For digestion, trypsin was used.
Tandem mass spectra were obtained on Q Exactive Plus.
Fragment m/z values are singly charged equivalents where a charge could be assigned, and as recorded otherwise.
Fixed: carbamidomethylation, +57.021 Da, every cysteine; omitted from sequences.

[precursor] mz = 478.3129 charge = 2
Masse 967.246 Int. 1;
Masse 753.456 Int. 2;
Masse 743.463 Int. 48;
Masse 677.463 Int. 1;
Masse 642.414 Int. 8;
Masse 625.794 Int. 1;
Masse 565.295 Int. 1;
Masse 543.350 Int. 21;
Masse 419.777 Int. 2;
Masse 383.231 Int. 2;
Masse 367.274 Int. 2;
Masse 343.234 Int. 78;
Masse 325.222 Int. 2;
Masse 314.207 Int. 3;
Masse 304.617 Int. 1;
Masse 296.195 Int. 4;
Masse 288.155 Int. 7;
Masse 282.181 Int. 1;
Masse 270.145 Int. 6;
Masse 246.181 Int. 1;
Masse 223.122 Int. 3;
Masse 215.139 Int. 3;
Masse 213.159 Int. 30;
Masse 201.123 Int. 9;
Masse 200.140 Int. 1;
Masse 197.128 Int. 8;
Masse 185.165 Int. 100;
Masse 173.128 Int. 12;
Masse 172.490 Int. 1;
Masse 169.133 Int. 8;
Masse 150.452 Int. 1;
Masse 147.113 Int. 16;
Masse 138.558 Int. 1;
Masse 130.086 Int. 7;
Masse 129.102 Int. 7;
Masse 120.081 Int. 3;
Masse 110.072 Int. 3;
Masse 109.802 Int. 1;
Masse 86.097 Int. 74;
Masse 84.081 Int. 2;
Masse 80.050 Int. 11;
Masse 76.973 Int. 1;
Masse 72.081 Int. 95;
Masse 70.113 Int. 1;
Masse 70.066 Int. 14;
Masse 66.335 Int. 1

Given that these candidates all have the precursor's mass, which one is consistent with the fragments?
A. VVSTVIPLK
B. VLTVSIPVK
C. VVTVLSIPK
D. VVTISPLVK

Answer: B (VLTVSIPVK).

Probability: 99%
Peak assignments:
- a2, 185.165
- immonium V, 72.081
- y3, 343.234
- immonium L/I, 86.097
- y7, 743.463
- b2, 213.159
- y5, 543.350
- y1, 147.113
- immonium P, 70.066
- int TV-CO, 173.128
- int TV, 201.123
- int PV, 197.128
- y6, 642.414
- int PV-CO, 169.133
- y1-H2O, 129.102
- y1-NH3, 130.086
- int TVS, 288.155
- int TVS-H2O, 270.145
- b3-H2O, 296.195
- b3, 314.207
- int LT, 215.139
- immonium K-NH3, 84.081
- y8-H2O++, 419.777
- y3-H2O, 325.222
- y2, 246.181